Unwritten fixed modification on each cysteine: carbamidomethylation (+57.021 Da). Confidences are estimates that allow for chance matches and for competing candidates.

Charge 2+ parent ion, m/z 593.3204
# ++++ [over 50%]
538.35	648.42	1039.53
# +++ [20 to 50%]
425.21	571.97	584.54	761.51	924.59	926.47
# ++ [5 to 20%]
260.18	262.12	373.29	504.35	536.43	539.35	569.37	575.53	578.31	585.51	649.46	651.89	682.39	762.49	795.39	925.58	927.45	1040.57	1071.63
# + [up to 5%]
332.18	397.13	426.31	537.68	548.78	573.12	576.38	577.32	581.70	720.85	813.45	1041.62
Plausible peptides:
1. (carb)-AFYLGSMLIK (confidence 0.90)
Mass error: -0.1 ppm | Intensity explained: 87% | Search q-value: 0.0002 | Neutral mass: 1184.626 Da | Order not shown by the fragments: G5-S6
Annotation: y2 = 260.18; b2 = 262.12; y3 = 373.29; a3 = 397.13; b3 = 425.21; b3+i = 426.31; y4 = 504.35; y9^2 = 536.43; b4 = 538.35; b4+i = 539.35; b5-H2O = 577.32; b5-NH3 = 578.31; p-H2O^2 = 584.54; y6 = 648.42; y6+i = 649.46; b6 = 682.39; y7 = 761.51; y7+i = 762.49; b7-H2O = 795.39; b7 = 813.45; y8 = 924.59; y8+i = 925.58; b8 = 926.47; b8+i = 927.45; b9 = 1039.53; b9+i = 1040.57; y9 = 1071.63

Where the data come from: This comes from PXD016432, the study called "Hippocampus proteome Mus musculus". Source organism: Mus musculus. Proteins were cut into peptides with trypsin. The instrument was Orbitrap Fusion ETD, and the fragmentation method was CID. The fragment scans are low resolution (about ±0.5 m/z).